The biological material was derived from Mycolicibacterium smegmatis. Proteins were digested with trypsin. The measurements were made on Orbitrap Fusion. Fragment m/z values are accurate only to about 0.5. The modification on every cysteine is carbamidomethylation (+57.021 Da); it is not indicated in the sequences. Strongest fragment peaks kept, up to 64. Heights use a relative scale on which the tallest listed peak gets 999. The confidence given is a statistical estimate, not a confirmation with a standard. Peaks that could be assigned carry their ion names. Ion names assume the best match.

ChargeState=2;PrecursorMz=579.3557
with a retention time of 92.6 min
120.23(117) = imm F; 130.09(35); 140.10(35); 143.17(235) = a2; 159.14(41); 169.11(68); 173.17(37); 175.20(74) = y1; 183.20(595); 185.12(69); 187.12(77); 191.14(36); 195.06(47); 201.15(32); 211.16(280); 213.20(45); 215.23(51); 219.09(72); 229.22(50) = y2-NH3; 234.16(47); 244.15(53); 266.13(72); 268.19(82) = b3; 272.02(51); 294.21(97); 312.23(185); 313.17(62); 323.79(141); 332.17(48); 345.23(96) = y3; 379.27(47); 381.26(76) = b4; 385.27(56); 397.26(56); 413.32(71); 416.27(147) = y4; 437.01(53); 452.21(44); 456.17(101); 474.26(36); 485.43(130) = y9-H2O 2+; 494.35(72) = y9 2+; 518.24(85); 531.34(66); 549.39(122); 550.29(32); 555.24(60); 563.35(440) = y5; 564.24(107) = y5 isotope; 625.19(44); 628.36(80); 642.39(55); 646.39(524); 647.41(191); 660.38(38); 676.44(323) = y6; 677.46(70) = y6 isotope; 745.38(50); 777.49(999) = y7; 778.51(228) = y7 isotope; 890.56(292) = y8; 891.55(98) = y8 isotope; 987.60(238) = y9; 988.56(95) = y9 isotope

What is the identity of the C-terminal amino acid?
Arginine (R).

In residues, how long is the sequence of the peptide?
The peptide has 11 residues.

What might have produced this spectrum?
GIPLTIFAVAR
Estimated confidence: 99%

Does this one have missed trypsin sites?
No missed cleavages.

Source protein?
Polysaccharide deacetylase family protein (MSMEG_5728, A0R473), residues 91 to 101.